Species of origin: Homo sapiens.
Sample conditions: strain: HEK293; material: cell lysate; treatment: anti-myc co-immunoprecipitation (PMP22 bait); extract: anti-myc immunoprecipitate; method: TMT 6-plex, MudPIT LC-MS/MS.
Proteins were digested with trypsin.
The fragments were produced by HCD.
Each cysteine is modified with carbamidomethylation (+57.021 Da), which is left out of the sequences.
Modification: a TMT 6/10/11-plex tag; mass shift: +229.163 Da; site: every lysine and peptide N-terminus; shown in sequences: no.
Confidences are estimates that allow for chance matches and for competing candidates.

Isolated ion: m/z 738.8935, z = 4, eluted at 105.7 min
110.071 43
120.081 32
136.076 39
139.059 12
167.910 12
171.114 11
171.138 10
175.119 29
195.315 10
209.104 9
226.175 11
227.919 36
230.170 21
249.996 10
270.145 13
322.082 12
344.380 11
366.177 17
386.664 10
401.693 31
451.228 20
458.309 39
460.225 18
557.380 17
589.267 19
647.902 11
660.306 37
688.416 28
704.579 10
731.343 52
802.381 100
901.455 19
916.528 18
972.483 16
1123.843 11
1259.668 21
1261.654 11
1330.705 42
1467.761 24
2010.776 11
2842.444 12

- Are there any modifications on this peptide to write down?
  No reportable modification.

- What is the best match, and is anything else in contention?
  DDEAAAVALSSLIHALDDLDMVAIVR (prob. 99%)

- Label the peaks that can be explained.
  immonium H at 110.071; internal-AV at 171.114; y1 at 175.119; internal-HA at 209.104; tag ion at 230.170; y4 at 458.309; b2 at 460.225; y5 at 557.380; b3 at 589.267; b4 at 660.306; y6 at 688.416; b5 at 731.343; b6 at 802.381; b7 at 901.455; y8 at 916.528; b8 at 972.483; y11 at 1259.668; y12 at 1330.705; y13 at 1467.761

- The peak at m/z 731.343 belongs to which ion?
  m/z 731.343: b5, the first 5 residues (DDEAA), charge 1+.

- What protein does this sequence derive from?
  X-ray repair cross-complementing protein 5 (XRCC5, P13010), residues 369 to 394.

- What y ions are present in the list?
  y1, y4, y5, y6, y8, y11, y12 and y13.